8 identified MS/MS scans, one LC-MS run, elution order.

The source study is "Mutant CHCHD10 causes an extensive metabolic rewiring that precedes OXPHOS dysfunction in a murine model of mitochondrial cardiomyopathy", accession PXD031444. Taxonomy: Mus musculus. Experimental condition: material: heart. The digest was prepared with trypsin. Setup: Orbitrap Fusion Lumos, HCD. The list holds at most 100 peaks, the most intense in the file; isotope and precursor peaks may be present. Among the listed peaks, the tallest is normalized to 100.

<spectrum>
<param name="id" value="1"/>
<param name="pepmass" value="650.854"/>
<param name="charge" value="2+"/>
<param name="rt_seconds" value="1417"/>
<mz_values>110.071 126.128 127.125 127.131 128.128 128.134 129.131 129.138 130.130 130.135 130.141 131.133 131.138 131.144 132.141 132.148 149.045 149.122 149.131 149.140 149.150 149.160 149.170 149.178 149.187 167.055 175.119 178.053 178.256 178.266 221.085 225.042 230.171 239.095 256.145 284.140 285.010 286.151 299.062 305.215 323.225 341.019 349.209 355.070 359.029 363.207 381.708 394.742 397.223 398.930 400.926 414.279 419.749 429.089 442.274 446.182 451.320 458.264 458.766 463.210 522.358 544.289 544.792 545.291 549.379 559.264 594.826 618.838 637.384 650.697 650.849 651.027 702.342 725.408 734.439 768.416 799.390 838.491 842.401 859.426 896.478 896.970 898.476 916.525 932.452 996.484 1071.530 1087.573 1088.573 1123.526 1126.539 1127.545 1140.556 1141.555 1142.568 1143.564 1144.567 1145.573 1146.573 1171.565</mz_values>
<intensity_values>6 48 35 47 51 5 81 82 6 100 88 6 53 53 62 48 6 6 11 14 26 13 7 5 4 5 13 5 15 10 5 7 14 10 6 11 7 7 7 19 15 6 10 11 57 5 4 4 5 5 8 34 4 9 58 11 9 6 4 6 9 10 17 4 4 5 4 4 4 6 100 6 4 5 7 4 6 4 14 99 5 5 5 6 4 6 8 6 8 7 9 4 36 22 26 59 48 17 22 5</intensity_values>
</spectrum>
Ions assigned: 110.071 (imm H) | 126.128 (reporter ion) | 127.125 (reporter ion) | 127.131 (reporter ion) | 128.128 (reporter ion) | 128.134 (reporter ion) | 129.131 (reporter ion) | 129.138 (reporter ion) | 130.130 (reporter ion) | 130.135 (reporter ion) | 130.141 (reporter ion) | 131.133 (reporter ion) | 131.138 (reporter ion) | 131.144 (reporter ion) | 132.141 (reporter ion) | 132.148 (reporter ion) | 175.119 (y1) | 286.151 (y2-NH3) | 305.215 (intact tag) | 397.223 (int(PWI)) | 414.279 (a1) | 419.749 (b4 2+) | 442.274 (b1) | 446.182 (y3-NH3) | 463.210 (y3) | 559.264 (y4-NH3) | 650.849 (precursor 2+) | 725.408 (b3) | 838.491 (b4) | 842.401 (y6-NH3) | 859.426 (y6)
Assignment: [TMTpro]-HPWIC[Carbamidomethyl]QR (probable, 90%)
Species: Mus musculus | Observed mass: 1299.693 Da

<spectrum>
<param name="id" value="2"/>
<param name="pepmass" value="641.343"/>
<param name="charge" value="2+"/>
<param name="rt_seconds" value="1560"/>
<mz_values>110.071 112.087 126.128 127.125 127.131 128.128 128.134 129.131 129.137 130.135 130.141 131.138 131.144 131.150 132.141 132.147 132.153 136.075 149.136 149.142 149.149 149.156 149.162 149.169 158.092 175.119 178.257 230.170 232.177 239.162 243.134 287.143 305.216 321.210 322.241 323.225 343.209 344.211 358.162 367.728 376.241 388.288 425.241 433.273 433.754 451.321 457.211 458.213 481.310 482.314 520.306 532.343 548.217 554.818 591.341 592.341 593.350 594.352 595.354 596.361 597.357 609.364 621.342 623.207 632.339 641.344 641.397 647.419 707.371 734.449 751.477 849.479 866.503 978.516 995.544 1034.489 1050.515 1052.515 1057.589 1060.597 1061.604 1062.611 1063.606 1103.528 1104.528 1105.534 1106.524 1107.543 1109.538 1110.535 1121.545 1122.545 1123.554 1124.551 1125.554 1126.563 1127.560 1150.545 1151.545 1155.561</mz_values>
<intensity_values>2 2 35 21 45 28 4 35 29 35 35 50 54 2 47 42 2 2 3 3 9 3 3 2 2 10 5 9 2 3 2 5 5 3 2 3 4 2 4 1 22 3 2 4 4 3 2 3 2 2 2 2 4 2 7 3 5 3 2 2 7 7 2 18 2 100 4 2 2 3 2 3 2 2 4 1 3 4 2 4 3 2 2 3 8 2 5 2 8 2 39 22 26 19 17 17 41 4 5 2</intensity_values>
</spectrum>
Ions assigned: 112.087 (imm R-NH3) | 126.128 (reporter ion) | 127.125 (reporter ion) | 127.131 (reporter ion) | 128.128 (reporter ion) | 128.134 (reporter ion) | 129.131 (reporter ion) | 129.137 (reporter ion) | 130.135 (reporter ion) | 130.141 (reporter ion) | 131.138 (reporter ion) | 131.144 (reporter ion) | 131.150 (reporter ion) | 132.141 (reporter ion) | 132.147 (reporter ion) | 132.153 (reporter ion) | 158.092 (y1-NH3) | 175.119 (y1) | 287.143 (b2) | 305.216 (intact tag) | 367.728 (y4-NH3 2+) | 376.241 (y4 2+) | 425.241 (y5-NH3 2+) | 433.754 (y5 2+) | 554.818 (y7 2+) | 632.339 (precursor-H2O 2+) | 641.344 (precursor 2+) | 647.419 (y3-NH3) | 734.449 (y4-NH3) | 751.477 (y4) | 849.479 (y5-NH3) | 866.503 (y5) | 978.516 (y6-NH3) | 995.544 (y6)
Assignment: [Acetyl]-MIEDSGK[TMTpro]R (secure, 99%)
Species: Mus musculus | Observed mass: 1280.671 Da

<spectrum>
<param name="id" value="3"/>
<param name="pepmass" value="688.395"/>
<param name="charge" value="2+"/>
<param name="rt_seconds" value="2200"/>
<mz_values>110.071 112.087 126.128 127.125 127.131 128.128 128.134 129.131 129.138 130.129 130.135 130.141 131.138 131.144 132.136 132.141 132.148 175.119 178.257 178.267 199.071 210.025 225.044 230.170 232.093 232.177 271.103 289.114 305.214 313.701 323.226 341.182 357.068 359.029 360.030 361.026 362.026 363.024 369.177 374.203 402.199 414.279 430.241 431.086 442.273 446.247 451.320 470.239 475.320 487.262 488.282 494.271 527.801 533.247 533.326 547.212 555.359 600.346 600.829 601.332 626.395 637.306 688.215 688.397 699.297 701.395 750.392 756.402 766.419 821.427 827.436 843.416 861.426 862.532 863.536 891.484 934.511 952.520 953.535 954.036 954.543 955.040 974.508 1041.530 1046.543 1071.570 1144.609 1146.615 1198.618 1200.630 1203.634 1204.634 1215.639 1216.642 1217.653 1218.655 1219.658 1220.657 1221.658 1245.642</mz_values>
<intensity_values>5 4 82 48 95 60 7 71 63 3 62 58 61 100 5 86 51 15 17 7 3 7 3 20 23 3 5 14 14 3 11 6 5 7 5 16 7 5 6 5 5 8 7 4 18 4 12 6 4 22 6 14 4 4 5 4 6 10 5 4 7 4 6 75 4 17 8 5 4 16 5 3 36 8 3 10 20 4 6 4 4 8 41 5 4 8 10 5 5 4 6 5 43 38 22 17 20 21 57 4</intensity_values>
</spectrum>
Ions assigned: 110.071 (imm H) | 112.087 (imm R-NH3) | 126.128 (reporter ion) | 127.125 (reporter ion) | 127.131 (reporter ion) | 128.128 (reporter ion) | 128.134 (reporter ion) | 129.131 (reporter ion) | 129.138 (reporter ion) | 130.129 (reporter ion) | 130.135 (reporter ion) | 130.141 (reporter ion) | 131.138 (reporter ion) | 131.144 (reporter ion) | 132.136 (reporter ion) | 132.141 (reporter ion) | 132.148 (reporter ion) | 175.119 (y1) | 305.214 (intact tag) | 414.279 (a1) | 442.273 (b1) | 527.801 (b7 2+) | 533.247 (y4-NH3) | 555.359 (b2) | 626.395 (b3) | 637.306 (y5) | 688.397 (precursor 2+) | 750.392 (y6) | 821.427 (y7) | 934.511 (y8)
Assignment: [TMTpro]-HLALSNNFR (probable, 90%)
Species: Mus musculus | Observed mass: 1374.775 Da

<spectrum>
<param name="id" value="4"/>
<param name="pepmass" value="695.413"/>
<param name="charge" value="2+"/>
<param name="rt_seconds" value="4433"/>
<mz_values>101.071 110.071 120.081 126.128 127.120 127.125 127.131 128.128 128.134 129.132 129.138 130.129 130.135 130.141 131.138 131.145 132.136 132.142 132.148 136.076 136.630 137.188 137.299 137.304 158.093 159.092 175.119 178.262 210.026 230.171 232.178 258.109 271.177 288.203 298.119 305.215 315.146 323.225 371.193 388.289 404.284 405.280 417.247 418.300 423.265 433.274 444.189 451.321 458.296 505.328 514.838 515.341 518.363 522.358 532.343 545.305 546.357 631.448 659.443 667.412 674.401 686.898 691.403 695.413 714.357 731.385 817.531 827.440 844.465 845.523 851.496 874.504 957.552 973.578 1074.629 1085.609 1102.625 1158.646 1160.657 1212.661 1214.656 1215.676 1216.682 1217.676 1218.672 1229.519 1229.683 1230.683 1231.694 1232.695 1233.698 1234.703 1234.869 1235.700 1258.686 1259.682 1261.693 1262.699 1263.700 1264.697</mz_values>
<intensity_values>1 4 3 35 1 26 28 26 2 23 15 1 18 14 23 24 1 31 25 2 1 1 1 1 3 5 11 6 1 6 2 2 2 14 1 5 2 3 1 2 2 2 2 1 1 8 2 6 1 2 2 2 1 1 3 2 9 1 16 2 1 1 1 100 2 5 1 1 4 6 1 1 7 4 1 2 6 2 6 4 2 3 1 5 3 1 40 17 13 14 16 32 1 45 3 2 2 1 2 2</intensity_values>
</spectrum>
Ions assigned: 101.071 (imm Q) | 126.128 (reporter ion) | 127.120 (reporter ion) | 127.125 (reporter ion) | 127.131 (reporter ion) | 128.128 (reporter ion) | 128.134 (reporter ion) | 129.132 (reporter ion) | 129.138 (reporter ion) | 130.129 (reporter ion) | 130.135 (reporter ion) | 130.141 (reporter ion) | 131.138 (reporter ion) | 131.145 (reporter ion) | 132.136 (reporter ion) | 132.142 (reporter ion) | 132.148 (reporter ion) | 158.093 (y1-NH3) | 159.092 (imm W) | 175.119 (y1) | 271.177 (y2-NH3) | 288.203 (y2) | 305.215 (intact tag) | 371.193 (int(QEL)) | 405.280 (a1) | 417.247 (y3) | 433.274 (b1) | 444.189 (int(WQE)) | 518.363 (a2) | 545.305 (y4) | 546.357 (b2) | 631.448 (a3) | 659.443 (b3) | 686.898 (precursor-NH3 2+) | 695.413 (precursor 2+) | 714.357 (y5-NH3) | 731.385 (y5) | 817.531 (a4) | 827.440 (y6-NH3) | 844.465 (y6) | 845.523 (b4) | 957.552 (y7) | 973.578 (b5) | 1074.629 (a6) | 1102.625 (b6)
Assignment: [TMTpro]-QLLWQELR (secure, 99%)
Species: Mus musculus | Observed mass: 1388.811 Da

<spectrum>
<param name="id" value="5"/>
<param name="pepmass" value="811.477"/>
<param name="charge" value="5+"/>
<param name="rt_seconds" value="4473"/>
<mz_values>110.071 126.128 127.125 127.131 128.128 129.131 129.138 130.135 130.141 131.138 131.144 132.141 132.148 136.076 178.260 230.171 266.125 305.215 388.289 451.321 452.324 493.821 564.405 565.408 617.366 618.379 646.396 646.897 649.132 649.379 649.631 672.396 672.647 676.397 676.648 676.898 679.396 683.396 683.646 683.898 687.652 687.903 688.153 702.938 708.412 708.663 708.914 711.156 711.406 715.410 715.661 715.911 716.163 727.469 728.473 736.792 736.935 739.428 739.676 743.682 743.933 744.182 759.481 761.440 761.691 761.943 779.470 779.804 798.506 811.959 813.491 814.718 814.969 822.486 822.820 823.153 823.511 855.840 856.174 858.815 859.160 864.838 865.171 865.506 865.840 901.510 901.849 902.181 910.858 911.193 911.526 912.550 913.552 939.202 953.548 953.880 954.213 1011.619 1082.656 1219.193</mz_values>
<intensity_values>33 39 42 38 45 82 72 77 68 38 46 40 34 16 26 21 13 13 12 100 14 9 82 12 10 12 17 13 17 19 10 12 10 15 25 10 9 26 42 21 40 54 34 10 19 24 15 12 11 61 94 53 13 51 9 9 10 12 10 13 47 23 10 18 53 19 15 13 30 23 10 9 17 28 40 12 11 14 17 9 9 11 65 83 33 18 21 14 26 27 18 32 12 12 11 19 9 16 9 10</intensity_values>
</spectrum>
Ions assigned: 110.071 (imm H) | 126.128 (reporter ion) | 127.125 (reporter ion) | 127.131 (reporter ion) | 128.128 (reporter ion) | 129.131 (reporter ion) | 129.138 (reporter ion) | 130.135 (reporter ion) | 130.141 (reporter ion) | 131.138 (reporter ion) | 131.144 (reporter ion) | 132.141 (reporter ion) | 132.148 (reporter ion) | 136.076 (imm Y) | 305.215 (intact tag) | 451.321 (y1) | 452.324 (y1 13C) | 493.821 (b6 2+) | 564.405 (y2) | 565.408 (y2 13C) | 618.379 (b3) | 646.396 (b9 2+) | 646.897 (b9 2+ 13C) | 702.938 (b10 2+) | 727.469 (y3) | 728.473 (y3 13C) | 759.481 (b11 2+) | 779.470 (b15 3+) | 779.804 (b15 3+ 13C) | 798.506 (y4) | 822.486 (b16 3+) | 822.820 (b16 3+ 13C) | 823.153 (b16 3+ 13C2) | 823.511 (b12 2+) | 865.171 (b17 3+) | 865.506 (b17 3+ 13C) | 865.840 (b17 3+ 13C2) | 910.858 (b18 3+) | 911.193 (b18 3+ 13C) | 911.526 (b18 3+ 13C2) | 912.550 (y5) | 913.552 (y5 13C) | 953.548 (b19 3+) | 953.880 (b19 3+ 13C) | 954.213 (b19 3+ 13C2) | 1011.619 (y6) | 1082.656 (y7)
Assignment: [TMTpro]-ALEVIRPAHILQEK[TMTpro]EEQHQLAVNAYLK[TMTpro] (secure, 99%)
Species: Mus musculus | Observed mass: 4052.349 Da

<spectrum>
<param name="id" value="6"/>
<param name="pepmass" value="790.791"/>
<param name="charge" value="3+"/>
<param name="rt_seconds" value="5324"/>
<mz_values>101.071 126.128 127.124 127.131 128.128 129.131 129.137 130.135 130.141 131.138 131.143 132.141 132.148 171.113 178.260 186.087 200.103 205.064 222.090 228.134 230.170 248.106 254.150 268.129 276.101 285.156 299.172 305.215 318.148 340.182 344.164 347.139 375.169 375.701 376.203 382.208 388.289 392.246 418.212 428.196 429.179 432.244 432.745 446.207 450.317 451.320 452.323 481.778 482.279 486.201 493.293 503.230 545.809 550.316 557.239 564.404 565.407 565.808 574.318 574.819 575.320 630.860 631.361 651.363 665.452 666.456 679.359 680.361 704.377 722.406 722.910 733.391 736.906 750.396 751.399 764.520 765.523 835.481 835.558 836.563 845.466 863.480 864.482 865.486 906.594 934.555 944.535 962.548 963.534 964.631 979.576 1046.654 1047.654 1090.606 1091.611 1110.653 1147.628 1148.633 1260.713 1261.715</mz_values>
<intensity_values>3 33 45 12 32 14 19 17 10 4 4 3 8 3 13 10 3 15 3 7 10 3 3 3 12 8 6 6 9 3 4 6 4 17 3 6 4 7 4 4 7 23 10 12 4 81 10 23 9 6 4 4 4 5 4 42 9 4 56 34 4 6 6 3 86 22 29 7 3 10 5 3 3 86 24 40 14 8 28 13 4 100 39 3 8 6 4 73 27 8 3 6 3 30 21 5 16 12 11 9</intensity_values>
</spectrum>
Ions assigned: 101.071 (imm Q) | 126.128 (reporter ion) | 127.124 (reporter ion) | 127.131 (reporter ion) | 128.128 (reporter ion) | 129.131 (reporter ion) | 129.137 (reporter ion) | 130.135 (reporter ion) | 130.141 (reporter ion) | 131.138 (reporter ion) | 131.143 (reporter ion) | 132.141 (reporter ion) | 132.148 (reporter ion) | 171.113 (int(GL)) | 186.087 (int(QG)) | 200.103 (int(GAA)) | 205.064 (int(M[Oxidation]G)) | 228.134 (int(VQ)) | 276.101 (int(M[Oxidation]GA)) | 285.156 (int(VQG)) | 299.172 (int(QGL)) | 305.215 (intact tag) | 318.148 (int(GLM[Oxidation])) | 347.139 (int(M[Oxidation]GAA)) | 375.169 (int(GLM[Oxidation]G)) | 392.246 (b1) | 446.207 (int(QGLM[Oxidation])) | 451.320 (y1) | 452.323 (y1 13C) | 493.293 (b2) | 550.316 (b3) | 564.404 (y2) | 565.407 (y2 13C) | 651.363 (a4) | 665.452 (y3) | 666.456 (y3 13C) | 679.359 (b4) | 680.361 (b4 13C) | 722.406 (a5) | 750.396 (b5) | 751.399 (b5 13C) | 764.520 (y4) | 765.523 (y4 13C) | 835.481 (a6) | 835.558 (y5) | 836.563 (y5 13C) | 845.466 (b6-H2O) | 863.480 (b6) | 864.482 (b6 13C) | 865.486 (b6 13C2) | 906.594 (y6) | 934.555 (a7) | 944.535 (b7-H2O) | 962.548 (b7) | 1046.654 (y8-CH4SO) | 1047.654 (y8-CH4SO 13C) | 1090.606 (b8) | 1091.611 (b8 13C) | 1110.653 (y8) | 1147.628 (b9) | 1148.633 (b9 13C) | 1260.713 (b10) | 1261.715 (b10 13C)
Assignment: [TMTpro]-STGEALVQGLM[Oxidation]GAAVTLK[TMTpro] (secure, 99%)
Species: Mus musculus | Observed mass: 2369.351 Da

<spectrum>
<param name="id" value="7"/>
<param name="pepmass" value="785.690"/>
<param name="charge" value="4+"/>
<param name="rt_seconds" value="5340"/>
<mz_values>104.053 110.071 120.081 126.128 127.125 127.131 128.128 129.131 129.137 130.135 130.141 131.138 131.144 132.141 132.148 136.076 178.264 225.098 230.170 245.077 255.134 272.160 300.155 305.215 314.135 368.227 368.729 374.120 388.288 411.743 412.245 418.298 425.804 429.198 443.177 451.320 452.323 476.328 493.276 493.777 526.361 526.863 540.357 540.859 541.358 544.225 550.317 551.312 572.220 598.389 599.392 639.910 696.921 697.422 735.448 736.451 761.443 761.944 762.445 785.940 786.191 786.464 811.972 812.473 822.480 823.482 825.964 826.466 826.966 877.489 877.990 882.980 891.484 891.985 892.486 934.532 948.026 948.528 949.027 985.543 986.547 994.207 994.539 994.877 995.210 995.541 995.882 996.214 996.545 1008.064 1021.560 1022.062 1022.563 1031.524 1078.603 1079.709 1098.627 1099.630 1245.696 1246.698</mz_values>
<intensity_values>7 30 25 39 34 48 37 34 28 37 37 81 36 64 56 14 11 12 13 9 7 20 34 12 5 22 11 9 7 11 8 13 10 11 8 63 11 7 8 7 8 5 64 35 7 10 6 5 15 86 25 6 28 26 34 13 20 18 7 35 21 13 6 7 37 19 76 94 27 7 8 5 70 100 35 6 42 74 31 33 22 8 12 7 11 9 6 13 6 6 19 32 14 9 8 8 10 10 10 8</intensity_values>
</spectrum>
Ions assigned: 104.053 (imm M) | 110.071 (imm H) | 120.081 (imm F) | 126.128 (reporter ion) | 127.125 (reporter ion) | 127.131 (reporter ion) | 128.128 (reporter ion) | 129.131 (reporter ion) | 129.137 (reporter ion) | 130.135 (reporter ion) | 130.141 (reporter ion) | 131.138 (reporter ion) | 131.144 (reporter ion) | 132.141 (reporter ion) | 132.148 (reporter ion) | 136.076 (imm Y) | 225.098 (int(SH)) | 245.077 (int(DE)) | 305.215 (intact tag) | 314.135 (int(PTD)) | 368.227 (y3 2+) | 368.729 (y3 2+ 13C) | 374.120 (int(DEE)) | 411.743 (y4 2+) | 412.245 (y4 2+ 13C) | 418.298 (b1) | 425.804 (b2 2+) | 443.177 (int(PTDE)) | 451.320 (y1) | 452.323 (y1 13C) | 476.328 (b3 2+) | 493.276 (y5 2+) | 493.777 (y5 2+ 13C) | 540.357 (b4 2+) | 540.859 (b4 2+ 13C) | 541.358 (b4 2+ 13C2) | 572.220 (int(PTDEE)) | 598.389 (y2) | 599.392 (y2 13C) | 696.921 (b7 2+) | 697.422 (b7 2+ 13C) | 735.448 (y3) | 736.451 (y3 13C) | 761.443 (b8 2+) | 761.944 (b8 2+ 13C) | 762.445 (b8 2+ 13C2) | 822.480 (y4) | 823.482 (y4 13C) | 825.964 (b9 2+) | 826.466 (b9 2+ 13C) | 826.966 (b9 2+ 13C2) | 891.484 (b10 2+) | 891.985 (b10 2+ 13C) | 892.486 (b10 2+ 13C2) | 948.026 (b11 2+) | 948.528 (b11 2+ 13C) | 949.027 (b11 2+ 13C2) | 985.543 (y5) | 986.547 (y5 13C) | 1021.560 (b12 2+) | 1022.062 (b12 2+ 13C) | 1022.563 (b12 2+ 13C2) | 1079.709 (b4) | 1098.627 (y6) | 1099.630 (y6 13C) | 1245.696 (y7) | 1246.698 (y7 13C)
Assignment: [TMTpro]-LK[TMTpro]TQPTDEEMLFIYSHFK[TMTpro] (secure, 99%)
Species: Mus musculus | Observed mass: 3138.731 Da

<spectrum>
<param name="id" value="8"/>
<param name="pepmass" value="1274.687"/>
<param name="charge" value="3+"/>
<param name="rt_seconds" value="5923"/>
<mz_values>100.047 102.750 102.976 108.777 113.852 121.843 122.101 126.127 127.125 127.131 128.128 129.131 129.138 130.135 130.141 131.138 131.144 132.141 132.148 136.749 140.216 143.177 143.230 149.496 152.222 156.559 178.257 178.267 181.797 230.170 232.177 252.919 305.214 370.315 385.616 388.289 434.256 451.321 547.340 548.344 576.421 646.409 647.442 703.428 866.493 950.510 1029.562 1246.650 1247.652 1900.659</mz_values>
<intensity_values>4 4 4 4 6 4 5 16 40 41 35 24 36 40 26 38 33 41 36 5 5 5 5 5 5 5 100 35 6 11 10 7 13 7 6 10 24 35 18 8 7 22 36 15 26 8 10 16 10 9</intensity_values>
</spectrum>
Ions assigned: 126.127 (reporter ion) | 127.125 (reporter ion) | 127.131 (reporter ion) | 128.128 (reporter ion) | 129.131 (reporter ion) | 129.138 (reporter ion) | 130.135 (reporter ion) | 130.141 (reporter ion) | 131.138 (reporter ion) | 131.144 (reporter ion) | 132.141 (reporter ion) | 132.148 (reporter ion) | 305.214 (intact tag) | 434.256 (b1) | 451.321 (y1) | 547.340 (b2) | 548.344 (b2 13C) | 646.409 (b3) | 647.442 (y3) | 703.428 (b4) | 866.493 (b5) | 1029.562 (b6) | 1246.650 (y8) | 1247.652 (y8 13C)
Assignment: [TMTpro]-ELVGYYIEASVVGSGK[TMTpro]WEPC[Carbamidomethyl]NNNPVK[TMTpro] (probable, 90%)
Species: Mus musculus | Observed mass: 3821.039 Da